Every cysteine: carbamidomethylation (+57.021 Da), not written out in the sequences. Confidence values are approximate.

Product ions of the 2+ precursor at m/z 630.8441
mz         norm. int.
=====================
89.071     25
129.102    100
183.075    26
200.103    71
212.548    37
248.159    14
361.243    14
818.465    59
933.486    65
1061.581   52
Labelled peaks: y1-H2O = 129.102, b2-NH3 = 183.075, b2 = 200.103, y2 = 248.159, y3 = 361.243, y8 = 818.465, y9 = 933.486, y10 = 1061.581
Call: AQKDASVAELTK
Confidence: 0.90
Modified residues: none
Chemical formula: C53H93N15O20
Monoisotopic mass: 1259.6721 Da
Error: +1.2 ppm
Bonds covered: 5 of 11

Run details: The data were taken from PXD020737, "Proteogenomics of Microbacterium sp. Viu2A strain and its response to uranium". The sample material stems from Microbacterium sp. Sample conditions: strain: Viu2A. Cleaved with trypsin. MS/MS acquired on Q Exactive HF.